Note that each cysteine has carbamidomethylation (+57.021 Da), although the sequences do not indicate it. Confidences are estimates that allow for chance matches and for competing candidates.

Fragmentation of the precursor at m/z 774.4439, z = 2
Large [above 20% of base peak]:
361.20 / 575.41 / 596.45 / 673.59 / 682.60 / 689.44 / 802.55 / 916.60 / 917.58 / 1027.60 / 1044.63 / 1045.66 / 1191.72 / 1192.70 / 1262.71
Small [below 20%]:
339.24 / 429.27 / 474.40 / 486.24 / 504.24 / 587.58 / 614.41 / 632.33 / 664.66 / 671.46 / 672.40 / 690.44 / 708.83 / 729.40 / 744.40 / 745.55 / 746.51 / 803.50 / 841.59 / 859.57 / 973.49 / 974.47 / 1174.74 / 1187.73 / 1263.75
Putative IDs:
  IATAFQNINTLTLK: very strong
Modified residues: none | Theoretical neutral mass: 1546.8719 Da | Precursor mass error: +0.9 ppm | Matched intensity: 93% | Bonds covered: 10 of 13 | From protein: DUF31 domain-containing protein (mhp244, Q601F8) | Position in protein: 226-239 | Protein's organism: Mesomycoplasma hyopneumoniae | Neutral mass: 1546.873 Da
Fragment ions: {"b4-H2O": 339.24, "y3": 361.20, "y4": 474.40, "b5-H2O": 486.24, "b5": 504.24, "y5": 575.41, "y10-H2O^2+": 587.58, "y10^2+": 596.45, "b6-H2O": 614.41, "b6": 632.33, "y6-H2O": 671.46, "y6-NH3": 672.40, "y12-H2O^2+": 673.59, "y12^2+": 682.60, "y6": 689.44, "y6 M+1": 690.44, "b7-NH3": 729.40, "y7": 802.55, "y7 M+1": 803.50, "b8": 859.57, "y8": 916.60, "y8 M+1": 917.58, "b9": 973.49, "b9 M+1": 974.47, "y9-NH3": 1027.60, "y9": 1044.63, "y9 M+1": 1045.66, "y10-NH3": 1174.74, "b11": 1187.73, "y10": 1191.72, "y10 M+1": 1192.70, "y11": 1262.71, "y11 M+1": 1263.75}

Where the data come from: Species in the dataset: Mesomycoplasma hyopneumoniae 232 and Mycoplasma feriruminatoris. Experimental condition: strain: 232; material: cells; medium: Hayflick medium without glucose with 0.5% sodium pyruvate; time: 48 h growth. Digestion: trypsin. Spectra were acquired by CID fragmentation; the instrument was LTQ Orbitrap Velos. Fragment m/z values are accurate only to about 0.5.